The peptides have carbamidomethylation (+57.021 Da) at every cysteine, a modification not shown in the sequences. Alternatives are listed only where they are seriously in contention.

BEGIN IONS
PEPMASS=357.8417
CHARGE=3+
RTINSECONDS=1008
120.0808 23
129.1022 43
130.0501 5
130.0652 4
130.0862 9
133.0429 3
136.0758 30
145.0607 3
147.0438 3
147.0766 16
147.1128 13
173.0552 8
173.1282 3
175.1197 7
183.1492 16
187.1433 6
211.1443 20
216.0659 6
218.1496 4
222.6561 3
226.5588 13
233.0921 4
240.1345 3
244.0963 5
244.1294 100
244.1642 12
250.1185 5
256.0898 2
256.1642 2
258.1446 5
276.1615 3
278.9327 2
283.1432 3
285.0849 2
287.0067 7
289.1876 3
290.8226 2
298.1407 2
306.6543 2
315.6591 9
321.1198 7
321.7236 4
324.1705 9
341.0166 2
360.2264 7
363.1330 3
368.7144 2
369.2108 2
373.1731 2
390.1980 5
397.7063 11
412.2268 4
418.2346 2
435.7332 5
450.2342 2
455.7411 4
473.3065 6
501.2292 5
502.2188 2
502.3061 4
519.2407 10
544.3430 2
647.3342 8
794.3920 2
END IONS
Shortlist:
  NYFKENEK - 0.99
Modifications: none
Elemental formula: C48H70N12O16
Monoisotopic mass: 1070.5033 Da
Precursor error: -0.0 ppm
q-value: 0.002
Protein: ABC-type dipeptide transport system, periplasmic component (Ferpe_1837, H9UEE5)
Residues: 281-288
Species: Fervidobacterium pennivorans
Specificity: one end was not made by the enzyme
Fragment annotation: 147.1128: y1; 390.1980: y3; 519.2407: y4; 647.3342: y5; 324.1705: y5²⁺; 397.7063: y6²⁺; 129.1022: y1-H2O; 130.0862: y1-NH3; 258.1446: y2-H2O; 373.1731: y3-NH3; 501.2292: y4-H2O; 502.2188: y4-NH3; 315.6591: y5-NH3²⁺; 250.1185: a2; 120.0808: immonium F; 136.0758: immonium Y

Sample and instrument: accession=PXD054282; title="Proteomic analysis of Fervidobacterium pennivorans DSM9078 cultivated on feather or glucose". Taxonomy: Fervidobacterium pennivorans DSM 9078. Enzyme: trypsin. Data were collected on Orbitrap Exploris 480.